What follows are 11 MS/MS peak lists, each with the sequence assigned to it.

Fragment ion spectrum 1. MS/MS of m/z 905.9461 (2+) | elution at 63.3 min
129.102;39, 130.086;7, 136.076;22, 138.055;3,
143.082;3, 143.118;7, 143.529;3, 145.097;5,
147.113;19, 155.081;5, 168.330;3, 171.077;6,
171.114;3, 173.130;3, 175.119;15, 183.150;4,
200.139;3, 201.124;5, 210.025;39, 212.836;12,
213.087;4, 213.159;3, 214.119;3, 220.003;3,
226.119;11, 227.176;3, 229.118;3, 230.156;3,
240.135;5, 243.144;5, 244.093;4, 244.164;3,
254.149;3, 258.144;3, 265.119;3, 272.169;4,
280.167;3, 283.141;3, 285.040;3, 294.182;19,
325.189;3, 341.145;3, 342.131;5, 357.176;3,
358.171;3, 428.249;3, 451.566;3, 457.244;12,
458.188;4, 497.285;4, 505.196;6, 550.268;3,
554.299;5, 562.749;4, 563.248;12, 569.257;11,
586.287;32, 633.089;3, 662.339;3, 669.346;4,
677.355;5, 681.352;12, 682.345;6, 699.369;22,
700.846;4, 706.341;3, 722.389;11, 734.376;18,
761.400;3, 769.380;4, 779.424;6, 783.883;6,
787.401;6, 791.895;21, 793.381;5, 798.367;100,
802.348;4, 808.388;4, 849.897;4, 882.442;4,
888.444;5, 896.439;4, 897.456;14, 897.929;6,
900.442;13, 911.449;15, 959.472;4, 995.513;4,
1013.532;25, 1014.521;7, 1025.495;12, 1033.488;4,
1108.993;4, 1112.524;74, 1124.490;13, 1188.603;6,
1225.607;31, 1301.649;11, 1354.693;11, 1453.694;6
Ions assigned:
- 129.102: y1-18
- 130.086: y1-17
- 136.076: Y immonium
- 147.113: y1
- 201.124: a2
- 213.087: internal PD
- 229.118: b2
- 243.144: internal NK
- 294.182: y2
- 325.189: internal NIP
- 342.131: internal PDE
- 358.171: internal N[+0.9840]NK
- 428.249: internal ISNI
- 457.244: y3
- 458.188: b4
- 505.196: internal PDEY
- 569.257: b5-17
- 586.287: b5
- 677.355: y11^2
- 681.352: b6-18
- 682.345: b6-17
- 699.369: b6
- 734.376: y12^2
- 769.380: b7-17
- 791.895: y13^2
- 798.367: y6
- 882.442: b8-18
- 900.442: b8
- 911.449: y7
- 995.513: b9-18
- 1013.532: b9
- 1025.495: y8
- 1112.524: y9
- 1225.607: b11
Match: LDN[+0.9840]NKISNIPDEYFK
ID confidence: high, 85%
Alternative assignments: LDNN[+0.9840]KISNIPDEYFK [very low, 10%]
These differ only in where the modification sits.

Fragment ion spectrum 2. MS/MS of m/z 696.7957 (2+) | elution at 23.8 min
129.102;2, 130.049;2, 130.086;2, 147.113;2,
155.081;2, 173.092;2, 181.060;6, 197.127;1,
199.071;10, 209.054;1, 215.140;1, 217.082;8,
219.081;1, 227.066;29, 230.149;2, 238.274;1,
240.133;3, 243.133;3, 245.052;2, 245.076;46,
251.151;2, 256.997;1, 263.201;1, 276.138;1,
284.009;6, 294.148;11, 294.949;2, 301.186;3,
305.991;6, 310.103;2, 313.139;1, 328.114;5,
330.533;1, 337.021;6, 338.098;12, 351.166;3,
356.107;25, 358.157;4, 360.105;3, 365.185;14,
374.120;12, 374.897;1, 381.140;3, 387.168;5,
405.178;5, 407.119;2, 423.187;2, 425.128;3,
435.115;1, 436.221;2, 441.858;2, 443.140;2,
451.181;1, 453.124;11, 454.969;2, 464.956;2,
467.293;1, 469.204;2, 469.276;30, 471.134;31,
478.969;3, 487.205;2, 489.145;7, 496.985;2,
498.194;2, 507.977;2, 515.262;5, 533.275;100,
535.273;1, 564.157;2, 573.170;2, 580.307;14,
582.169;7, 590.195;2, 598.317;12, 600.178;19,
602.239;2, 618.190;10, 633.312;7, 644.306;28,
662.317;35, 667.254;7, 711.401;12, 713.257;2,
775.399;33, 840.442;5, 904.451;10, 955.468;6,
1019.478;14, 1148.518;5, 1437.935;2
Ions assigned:
- 129.102: y1-18
- 130.086: y1-17
- 147.113: y1
- 215.140: internal EI-28
- 217.082: a2
- 219.081: internal AM[+15.9949]
- 227.066: b2-18
- 230.149: y2-64
- 240.133: internal PAA
- 243.133: internal EI
- 245.076: b2
- 276.138: y2-18
- 294.148: y2
- 301.186: y3-64
- 356.107: b3-18
- 360.105: internal DED
- 365.185: y3
- 374.120: b3
- 387.168: internal PAAM[+15.9949]
- 436.221: y4
- 469.276: y5-64
- 471.134: b4-18
- 487.205: internal EDEI
- 489.145: b4
- 533.275: y5
- 590.195: a5
- 598.317: y6-64
- 600.178: b5-18
- 618.190: b5
- 644.306: y6-18
- 662.317: y6
- 711.401: y7-64
- 713.257: b6-18
- 775.399: y7
- 840.442: y8-64
- 904.451: y8
- 955.468: y9-64
- 1019.478: y9
- 1148.518: y10
Match: EDEDEIEPAAM[+15.9949]K
ID confidence: very high, 99%

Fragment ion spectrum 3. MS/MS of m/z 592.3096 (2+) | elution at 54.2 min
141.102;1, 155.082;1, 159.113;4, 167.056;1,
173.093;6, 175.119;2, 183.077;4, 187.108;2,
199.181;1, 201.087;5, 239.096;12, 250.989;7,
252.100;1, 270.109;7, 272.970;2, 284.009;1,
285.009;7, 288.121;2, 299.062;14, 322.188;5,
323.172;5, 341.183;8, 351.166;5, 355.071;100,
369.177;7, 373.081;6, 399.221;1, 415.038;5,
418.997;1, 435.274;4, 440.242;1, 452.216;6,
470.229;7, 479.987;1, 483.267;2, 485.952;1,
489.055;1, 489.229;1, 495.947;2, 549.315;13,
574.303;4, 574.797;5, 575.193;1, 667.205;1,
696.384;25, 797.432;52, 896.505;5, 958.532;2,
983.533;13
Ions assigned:
- 159.113: internal SV-28
- 173.093: a2
- 175.119: y1
- 183.077: b2-18
- 187.108: internal SV
- 201.087: b2
- 270.109: b3-18
- 288.121: b3
- 322.188: y2
- 369.177: b4-18
- 399.221: y6^2
- 435.274: y3
- 440.242: y7-17^2
- 470.229: b5-18
- 483.267: y8-18^2
- 549.315: y4
- 696.384: y5
- 797.432: y6
- 896.505: y7
- 983.533: y8
Match: EASVTFNLFR
ID confidence: very high, 99%

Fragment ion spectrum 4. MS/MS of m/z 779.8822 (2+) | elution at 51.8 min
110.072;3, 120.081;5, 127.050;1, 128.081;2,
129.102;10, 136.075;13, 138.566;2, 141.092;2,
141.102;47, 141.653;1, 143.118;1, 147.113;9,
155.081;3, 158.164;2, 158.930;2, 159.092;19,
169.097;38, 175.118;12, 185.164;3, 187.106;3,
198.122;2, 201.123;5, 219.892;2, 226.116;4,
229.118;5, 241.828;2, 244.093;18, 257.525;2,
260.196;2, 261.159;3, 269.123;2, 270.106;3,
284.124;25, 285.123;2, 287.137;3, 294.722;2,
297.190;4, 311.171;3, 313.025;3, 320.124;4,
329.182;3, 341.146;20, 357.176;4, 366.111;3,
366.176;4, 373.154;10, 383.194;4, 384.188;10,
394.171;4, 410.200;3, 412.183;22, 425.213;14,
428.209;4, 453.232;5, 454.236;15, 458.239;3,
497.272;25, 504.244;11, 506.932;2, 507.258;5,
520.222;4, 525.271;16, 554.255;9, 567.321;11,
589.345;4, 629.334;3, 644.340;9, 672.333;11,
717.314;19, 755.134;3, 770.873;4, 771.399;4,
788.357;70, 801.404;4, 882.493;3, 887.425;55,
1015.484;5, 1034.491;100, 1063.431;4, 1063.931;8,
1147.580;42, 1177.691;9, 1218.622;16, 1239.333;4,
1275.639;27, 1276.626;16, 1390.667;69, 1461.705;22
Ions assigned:
- 120.081: F immonium
- 136.075: Y immonium
- 141.102: a2
- 169.097: b2
- 175.118: y1
- 244.093: internal AN[+0.9840]G
- 261.159: internal LF
- 284.124: b3
- 341.146: b4
- 357.176: internal N[+0.9840]GAL
- 384.188: a5
- 394.171: b5-18
- 412.183: b5
- 425.213: y3
- 497.272: a6
- 507.258: b6-18
- 525.271: b6
- 554.255: y4
- 644.340: a7
- 672.333: b7
- 717.314: y5
- 770.873: parent-18^2
- 771.399: b8
- 788.357: y6
- 887.425: y7
- 1034.491: y8
- 1147.580: y9
- 1218.622: y10
- 1275.639: y11
- 1390.667: y12
- 1461.705: y13
Match: PAN[+0.9840]GALFVAYEYSR
ID confidence: very high, 99%

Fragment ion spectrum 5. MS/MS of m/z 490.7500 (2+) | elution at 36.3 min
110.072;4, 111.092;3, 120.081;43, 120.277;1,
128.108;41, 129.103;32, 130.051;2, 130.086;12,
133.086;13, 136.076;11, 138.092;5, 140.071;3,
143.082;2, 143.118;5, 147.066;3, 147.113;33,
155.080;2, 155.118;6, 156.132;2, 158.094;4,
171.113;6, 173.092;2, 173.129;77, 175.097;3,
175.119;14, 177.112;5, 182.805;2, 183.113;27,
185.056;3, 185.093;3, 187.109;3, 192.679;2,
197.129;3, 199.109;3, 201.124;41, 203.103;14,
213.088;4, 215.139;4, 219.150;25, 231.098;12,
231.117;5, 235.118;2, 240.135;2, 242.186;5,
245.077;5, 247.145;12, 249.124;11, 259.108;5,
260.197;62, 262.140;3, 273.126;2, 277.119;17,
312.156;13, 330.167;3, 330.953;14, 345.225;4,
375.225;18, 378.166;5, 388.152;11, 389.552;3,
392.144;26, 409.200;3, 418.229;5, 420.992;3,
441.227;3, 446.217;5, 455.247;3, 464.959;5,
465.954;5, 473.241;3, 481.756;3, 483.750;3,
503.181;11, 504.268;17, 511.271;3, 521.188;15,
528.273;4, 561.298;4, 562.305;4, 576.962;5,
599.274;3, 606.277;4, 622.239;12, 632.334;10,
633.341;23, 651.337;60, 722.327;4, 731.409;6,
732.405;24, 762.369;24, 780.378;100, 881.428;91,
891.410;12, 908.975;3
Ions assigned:
- 120.081: F immonium
- 129.103: y1-18
- 130.086: y1-17
- 147.113: y1
- 173.129: a2
- 183.113: b2-18
- 201.124: b2
- 203.103: internal TE-28
- 213.088: internal TE-18
- 231.098: internal TE
- 242.186: y2-18
- 245.077: internal ED
- 249.124: internal EF-28
- 259.108: internal EF-18
- 260.197: y2
- 277.119: internal EF
- 312.156: b3-18
- 330.167: b3
- 375.225: y3
- 378.166: internal TEF
- 392.144: internal FED
- 504.268: y4
- 521.188: internal EFED
- 606.277: b5
- 651.337: y5
- 762.369: y6-18
- 780.378: y6
- 881.428: y7
Match: VTEFEDIK
ID confidence: very high, 99%

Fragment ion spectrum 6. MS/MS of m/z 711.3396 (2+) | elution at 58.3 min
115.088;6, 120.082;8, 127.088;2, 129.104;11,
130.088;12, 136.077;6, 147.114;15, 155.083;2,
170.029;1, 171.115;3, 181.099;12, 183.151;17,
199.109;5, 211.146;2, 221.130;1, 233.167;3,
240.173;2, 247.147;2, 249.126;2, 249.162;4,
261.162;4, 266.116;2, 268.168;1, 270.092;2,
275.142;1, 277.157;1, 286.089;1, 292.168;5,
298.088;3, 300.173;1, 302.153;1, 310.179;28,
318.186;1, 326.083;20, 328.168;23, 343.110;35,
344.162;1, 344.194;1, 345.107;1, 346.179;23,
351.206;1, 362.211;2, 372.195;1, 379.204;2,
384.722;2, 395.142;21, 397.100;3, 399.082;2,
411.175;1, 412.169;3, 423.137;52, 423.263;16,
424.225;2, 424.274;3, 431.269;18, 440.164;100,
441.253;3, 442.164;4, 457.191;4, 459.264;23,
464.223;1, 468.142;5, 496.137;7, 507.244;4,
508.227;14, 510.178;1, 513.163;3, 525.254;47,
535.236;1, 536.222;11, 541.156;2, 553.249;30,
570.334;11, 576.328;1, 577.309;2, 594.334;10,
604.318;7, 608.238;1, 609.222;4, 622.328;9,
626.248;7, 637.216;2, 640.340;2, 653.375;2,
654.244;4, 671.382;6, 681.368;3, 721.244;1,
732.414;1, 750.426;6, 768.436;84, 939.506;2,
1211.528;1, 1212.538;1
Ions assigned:
- 129.104: y1-18
- 130.088: y1-17
- 136.077: Y immonium
- 147.114: y1
- 292.168: y2-18
- 310.179: y2
- 653.375: y5
Match: [+43.0058]-MRHGEDVIMYK
ID confidence: high, 90%

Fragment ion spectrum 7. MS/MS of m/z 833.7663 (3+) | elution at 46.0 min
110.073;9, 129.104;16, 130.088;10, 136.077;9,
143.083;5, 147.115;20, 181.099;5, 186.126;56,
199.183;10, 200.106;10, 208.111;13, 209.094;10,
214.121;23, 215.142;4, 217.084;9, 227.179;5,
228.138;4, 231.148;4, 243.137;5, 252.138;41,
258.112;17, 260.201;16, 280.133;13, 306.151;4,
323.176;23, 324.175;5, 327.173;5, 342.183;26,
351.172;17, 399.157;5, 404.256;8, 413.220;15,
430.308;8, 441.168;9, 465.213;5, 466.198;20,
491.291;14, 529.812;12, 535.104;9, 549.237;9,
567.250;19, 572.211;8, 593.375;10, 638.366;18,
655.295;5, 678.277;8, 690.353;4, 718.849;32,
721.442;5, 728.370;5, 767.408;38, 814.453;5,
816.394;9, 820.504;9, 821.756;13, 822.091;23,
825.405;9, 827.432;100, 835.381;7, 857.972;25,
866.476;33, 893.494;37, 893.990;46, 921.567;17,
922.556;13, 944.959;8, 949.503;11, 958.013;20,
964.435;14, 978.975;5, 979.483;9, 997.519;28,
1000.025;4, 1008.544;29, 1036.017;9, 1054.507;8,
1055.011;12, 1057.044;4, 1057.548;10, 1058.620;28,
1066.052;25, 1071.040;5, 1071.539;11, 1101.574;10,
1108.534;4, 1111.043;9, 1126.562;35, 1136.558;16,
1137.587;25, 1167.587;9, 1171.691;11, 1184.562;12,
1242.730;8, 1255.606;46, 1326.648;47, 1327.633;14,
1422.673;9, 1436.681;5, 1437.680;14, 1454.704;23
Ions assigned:
- 110.073: H immonium
- 129.104: y1-18
- 130.088: y1-17
- 147.115: y1
- 260.201: y2
- 342.183: internal NVQ
- 404.256: y4
- 413.220: internal NVQA
- 491.291: y5
- 638.366: y6
- 718.849: y13-18^2
- 767.408: y7
- 825.405: y15-18^2
- 866.476: y8
- 997.519: y9
- 1057.044: y19-18^2
- 1057.548: y19-18^2 isotope
- 1066.052: y19^2
- 1126.562: y10
- 1255.606: y11
- 1326.648: y12
- 1437.680: y13-17
- 1454.704: y13
Match: [+42.0106]-ARVHGLRNVQAEEMVEFSSGLK
ID confidence: very high, 99%

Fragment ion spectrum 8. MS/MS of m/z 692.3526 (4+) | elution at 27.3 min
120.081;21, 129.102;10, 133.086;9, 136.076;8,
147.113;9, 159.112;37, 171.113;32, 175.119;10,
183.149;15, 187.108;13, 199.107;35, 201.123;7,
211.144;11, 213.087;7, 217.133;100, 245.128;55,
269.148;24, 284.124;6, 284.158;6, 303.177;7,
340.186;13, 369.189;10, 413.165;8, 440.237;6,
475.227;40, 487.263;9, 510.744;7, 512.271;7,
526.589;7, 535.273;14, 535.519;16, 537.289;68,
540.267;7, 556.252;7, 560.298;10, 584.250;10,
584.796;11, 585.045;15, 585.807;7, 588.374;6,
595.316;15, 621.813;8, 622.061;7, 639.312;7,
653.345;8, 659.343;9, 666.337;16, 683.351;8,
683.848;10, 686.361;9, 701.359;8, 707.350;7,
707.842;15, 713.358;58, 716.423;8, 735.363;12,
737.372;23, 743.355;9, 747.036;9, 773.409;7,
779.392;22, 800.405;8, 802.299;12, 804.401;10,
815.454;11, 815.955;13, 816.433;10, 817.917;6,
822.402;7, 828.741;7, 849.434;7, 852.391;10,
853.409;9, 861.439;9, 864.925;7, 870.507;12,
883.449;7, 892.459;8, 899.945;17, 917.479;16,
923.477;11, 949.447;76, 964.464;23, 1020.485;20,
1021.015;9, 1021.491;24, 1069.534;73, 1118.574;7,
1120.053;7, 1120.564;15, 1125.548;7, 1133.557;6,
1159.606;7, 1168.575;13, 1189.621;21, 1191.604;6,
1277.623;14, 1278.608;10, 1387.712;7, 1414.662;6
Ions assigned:
- 120.081: F immonium
- 159.112: a2
- 171.113: internal PT-28
- 175.119: y1
- 183.149: internal PL-28
- 187.108: b2
- 199.107: internal PT
- 201.123: internal SL
- 211.144: internal PL
- 213.087: internal PD
- 217.133: internal PF-28
- 245.128: internal PF
- 269.148: y4^2
- 284.124: internal APD
- 284.158: b3
- 303.177: y2
- 340.186: internal PLE
- 369.189: y6^2
- 413.165: internal PDAE
- 440.237: y3
- 475.227: y8^2
- 510.744: y9^2
- 537.289: y4
- 540.267: internal PLEAE
- 639.312: y12^2
- 653.345: internal PLEAEI
- 666.337: y5
- 707.842: y13^2
- 713.358: y20^3
- 737.372: y6
- 743.355: y14^2
- 747.036: y21^3
- 779.392: y22^3
- 852.391: y7
- 899.945: y17^2
- 949.447: y8
- 964.464: y18^2
- 1020.485: y9
- 1021.015: y19^2
- 1021.491: y9 isotope
- 1069.534: y20^2
- 1120.053: y21^2
- 1120.564: y21^2 isotope
- 1133.557: y10
- 1168.575: b11
- 1277.623: y12
- 1414.662: y13
Match: SVPFPTPLEAEIAHGSLAPDAEPHQR
ID confidence: very high, 99%

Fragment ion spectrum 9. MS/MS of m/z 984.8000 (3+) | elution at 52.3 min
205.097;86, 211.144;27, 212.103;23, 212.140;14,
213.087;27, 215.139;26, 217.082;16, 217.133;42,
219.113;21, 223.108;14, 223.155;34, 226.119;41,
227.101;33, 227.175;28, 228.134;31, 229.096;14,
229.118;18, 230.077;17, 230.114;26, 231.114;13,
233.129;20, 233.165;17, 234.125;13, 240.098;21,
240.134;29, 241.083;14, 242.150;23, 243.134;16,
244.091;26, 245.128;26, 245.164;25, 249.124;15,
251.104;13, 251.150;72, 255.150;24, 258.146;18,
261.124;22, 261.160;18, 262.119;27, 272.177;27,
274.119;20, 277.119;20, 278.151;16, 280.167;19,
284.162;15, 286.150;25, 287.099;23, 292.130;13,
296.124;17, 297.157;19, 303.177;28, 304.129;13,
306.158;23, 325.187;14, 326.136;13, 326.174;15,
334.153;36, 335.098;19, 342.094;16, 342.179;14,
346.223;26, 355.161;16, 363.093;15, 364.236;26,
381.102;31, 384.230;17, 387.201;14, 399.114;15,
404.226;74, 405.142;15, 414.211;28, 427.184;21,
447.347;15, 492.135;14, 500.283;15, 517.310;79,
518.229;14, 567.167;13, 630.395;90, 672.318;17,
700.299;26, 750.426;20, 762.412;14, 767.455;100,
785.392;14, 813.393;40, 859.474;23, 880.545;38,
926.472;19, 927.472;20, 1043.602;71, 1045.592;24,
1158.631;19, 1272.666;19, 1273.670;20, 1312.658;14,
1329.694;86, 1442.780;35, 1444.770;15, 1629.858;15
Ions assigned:
- 219.113: a2
- 229.096: b2-18
- 240.134: internal GSL-18
- 244.091: internal GEG
- 258.146: internal GSL
- 286.150: y2-17
- 287.099: internal GND
- 303.177: y2
- 364.236: internal LHL
- 384.230: y6^2
- 387.201: y3-17
- 404.226: y3
- 500.283: y4-17
- 517.310: y4
- 630.395: y5
- 750.426: y6-17
- 767.455: y6
- 880.545: y7
- 1043.602: y8
- 1158.631: y9
- 1272.666: y10
- 1273.670: y10 isotope
- 1312.658: y11-17
- 1329.694: y11
- 1442.780: y12
Match: [+42.0106]-FGSLNDEGEGEFWLGNDYLHLLTQR
ID confidence: high, 90%

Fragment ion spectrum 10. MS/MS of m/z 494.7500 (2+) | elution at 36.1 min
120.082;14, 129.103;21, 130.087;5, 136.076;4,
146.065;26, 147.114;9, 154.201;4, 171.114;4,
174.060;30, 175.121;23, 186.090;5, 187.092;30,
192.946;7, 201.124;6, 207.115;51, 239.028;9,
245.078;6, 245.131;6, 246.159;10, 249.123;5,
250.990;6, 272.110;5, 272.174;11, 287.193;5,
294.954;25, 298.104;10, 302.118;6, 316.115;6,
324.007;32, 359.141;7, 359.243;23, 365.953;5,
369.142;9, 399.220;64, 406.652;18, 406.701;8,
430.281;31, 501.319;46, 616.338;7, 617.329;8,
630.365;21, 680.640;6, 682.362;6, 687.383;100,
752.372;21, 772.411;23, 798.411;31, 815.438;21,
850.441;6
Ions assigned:
- 146.065: a1
- 174.060: b1
- 175.121: y1
- 186.090: internal QG
- 246.159: y2
- 302.118: b2
- 359.141: b3
- 359.243: y3
- 399.220: y8-18^2
- 430.281: y4
- 501.319: y5
- 630.365: y6
- 687.383: y7
- 798.411: y8-17
- 815.438: y8
Match: [+42.0106]-MQGEAALAR
ID confidence: very high, 99%

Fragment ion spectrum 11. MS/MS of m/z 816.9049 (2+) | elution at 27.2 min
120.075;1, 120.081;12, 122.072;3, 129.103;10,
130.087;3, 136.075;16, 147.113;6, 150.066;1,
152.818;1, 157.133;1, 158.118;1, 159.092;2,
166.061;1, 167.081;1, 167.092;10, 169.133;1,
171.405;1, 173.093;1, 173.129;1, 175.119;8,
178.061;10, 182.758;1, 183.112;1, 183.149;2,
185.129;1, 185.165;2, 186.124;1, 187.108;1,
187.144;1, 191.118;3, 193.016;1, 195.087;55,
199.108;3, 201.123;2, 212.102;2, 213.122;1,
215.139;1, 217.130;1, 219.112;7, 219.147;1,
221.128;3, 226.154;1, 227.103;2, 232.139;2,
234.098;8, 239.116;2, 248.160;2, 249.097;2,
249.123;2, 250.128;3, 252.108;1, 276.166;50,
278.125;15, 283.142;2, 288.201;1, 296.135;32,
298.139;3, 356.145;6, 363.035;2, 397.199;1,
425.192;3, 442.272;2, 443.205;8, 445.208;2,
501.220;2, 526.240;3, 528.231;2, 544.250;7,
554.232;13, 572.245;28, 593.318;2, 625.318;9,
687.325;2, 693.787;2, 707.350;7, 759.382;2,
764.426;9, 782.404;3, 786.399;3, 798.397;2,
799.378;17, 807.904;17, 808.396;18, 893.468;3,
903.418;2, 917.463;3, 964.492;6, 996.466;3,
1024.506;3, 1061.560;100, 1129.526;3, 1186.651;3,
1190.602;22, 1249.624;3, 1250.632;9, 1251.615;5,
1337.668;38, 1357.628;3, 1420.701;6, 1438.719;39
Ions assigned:
- 120.081: F immonium
- 167.092: a2
- 175.119: y1
- 195.087: b2
- 199.108: internal EP-28
- 221.128: internal TF-28
- 227.103: internal EP
- 239.116: internal HT
- 249.123: internal TF
- 276.166: y2
- 278.125: b3-18
- 296.135: b3
- 298.139: internal EPA
- 425.192: b4-18
- 443.205: b4
- 445.208: internal FEPA
- 544.250: a5
- 554.232: b5-18
- 572.245: b5
- 764.426: y6
- 807.904: parent-18^2
- 808.396: parent-17^2
- 893.468: y7
- 1061.560: y9
- 1129.526: b10
- 1190.602: y10
- 1337.668: y11
- 1357.628: b12
- 1420.701: y12-18
- 1438.719: y12
Match: GHTFEPAEFIIDTR
ID confidence: very high, 99%

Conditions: Taxon: Homo sapiens. MS2 fragmentation method: HCD.